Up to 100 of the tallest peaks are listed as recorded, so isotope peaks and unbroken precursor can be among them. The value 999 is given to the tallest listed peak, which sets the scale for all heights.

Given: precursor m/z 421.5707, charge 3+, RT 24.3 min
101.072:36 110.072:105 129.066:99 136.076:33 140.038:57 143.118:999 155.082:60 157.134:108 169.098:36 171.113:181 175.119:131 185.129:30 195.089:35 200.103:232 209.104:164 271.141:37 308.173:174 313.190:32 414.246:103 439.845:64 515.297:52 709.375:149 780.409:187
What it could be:
#1 GIGAAIAGHTPAAR (0.90)
Modifications: none | Elemental formula: C54H91N19O16 | Monoisotopic mass: 1261.6891 Da | Mass error: +0.9 ppm | Intensity explained: 80% | Bond coverage: 6 of 13 | Order taken from the database: G1-I2, G3-I6, G8-H9, P11-A13
Matched peaks:
175.119	y1+
414.246	y4+
515.297	y5+
709.375	y7+
780.409	y8+
171.113	b2+
143.118	a2+
101.072	int. GA-CO
129.066	int. GA
157.134	int. AI-CO
169.098	int. PA
185.129	int. AI
195.089	int. GH
200.103	int. GAA
110.072	imm. H

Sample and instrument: Species: Microbacterium sp. Experimental condition: strain: HG3. Protease used: trypsin. Note that the instrument was Q Exactive HF.